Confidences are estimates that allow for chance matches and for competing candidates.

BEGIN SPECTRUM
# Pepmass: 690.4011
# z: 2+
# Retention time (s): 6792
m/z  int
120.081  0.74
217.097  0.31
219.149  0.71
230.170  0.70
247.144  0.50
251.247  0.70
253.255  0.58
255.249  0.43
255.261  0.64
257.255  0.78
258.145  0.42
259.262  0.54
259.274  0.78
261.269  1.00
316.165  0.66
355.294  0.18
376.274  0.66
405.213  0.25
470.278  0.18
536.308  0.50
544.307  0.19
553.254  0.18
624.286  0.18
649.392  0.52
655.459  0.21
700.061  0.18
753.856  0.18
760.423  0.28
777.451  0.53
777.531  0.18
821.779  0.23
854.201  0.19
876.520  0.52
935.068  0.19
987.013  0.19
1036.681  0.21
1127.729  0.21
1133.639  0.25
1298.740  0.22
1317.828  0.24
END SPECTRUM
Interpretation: VFSAVVQLC(cam)K(tmt) - 99%
Chemical formula: C60[13C]4H107N14[15N]O16S
Error: +2.2 ppm
Matched intensity: 43%
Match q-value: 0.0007
From protein: Kindlin 2 (MGAL_10B009479, A0A8B6G210)
Protein positions: 108-117
Protein's organism: Mytilus galloprovincialis
Observed mass: 1378.788 Da
Marked peaks: y1+ 376.274 | y2+ 536.308 | y3+ 649.392 | y4+ 777.451 | y5+ 876.520 | b2+ 247.144 | b4+ 405.213 | y4-NH3+ 760.423 | b3-H2O+ 316.165 | a2+ 219.149 | int. SAV 258.145 | immonium F 120.081 | tag ion 230.170

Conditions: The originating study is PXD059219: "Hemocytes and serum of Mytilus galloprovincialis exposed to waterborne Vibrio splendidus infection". This sample is of Mytilus galloprovincialis origin. Mediterranean mussels were challenged with waterborne Vibrio splendidus for 24 hours and hemolymph proteomes were compared with unchallenged controls. Hemocytes and serum were analysed separately, each as a TMT 10-plex of 5 control and 5 infected pools, fractionated into 8 high-pH fractions. Conditions of this sample: run type: fraction series; material: hemocytes; tmt mix: 5 control and 5 Vibrio splendidus infected pools; fraction: high pH fraction 7. Digested with trypsin. Acquired on LTQ Orbitrap Elite.